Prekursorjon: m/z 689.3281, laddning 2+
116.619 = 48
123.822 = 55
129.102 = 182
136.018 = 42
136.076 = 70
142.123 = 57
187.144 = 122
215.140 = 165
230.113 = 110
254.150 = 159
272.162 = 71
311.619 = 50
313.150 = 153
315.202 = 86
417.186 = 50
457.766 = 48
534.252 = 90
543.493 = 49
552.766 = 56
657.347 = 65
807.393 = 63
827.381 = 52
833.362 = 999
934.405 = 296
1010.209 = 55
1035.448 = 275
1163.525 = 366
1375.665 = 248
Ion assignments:
534.252,y4
833.362,y7 +PSD
417.186,y7(2+)
934.405,y8 +T
1035.448,y9 +T
1163.525,y11 +GA
215.140,b2 +LT
272.162,b3 +G
254.150,b3-H2O
187.144,a2
230.113,int(TGA)
Best match: LTGATTPSDEETR
Est. probability: 99%
Mods: none
Formula: C55H92N16O25
Calculated mass: 1376.6420 Da
Error: -0.2 ppm
Matched intensity: 66%
Neutral mass: 1376.642 Da
Order not fixed by the main ion series: L1-T2, P7-D9, E10-R13

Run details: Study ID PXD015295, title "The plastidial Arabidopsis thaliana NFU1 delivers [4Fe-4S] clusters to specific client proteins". The sample derives from Arabidopsis thaliana. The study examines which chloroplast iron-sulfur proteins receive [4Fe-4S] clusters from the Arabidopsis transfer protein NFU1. Recorded for this sample: material: seedlings; time: 14 days; extract: anti-GFP co-immunoprecipitate. Proteins were proteolysed with trypsin. The data come from Q Exactive. Charge deconvolution was applied to those fragments whose charge was readable.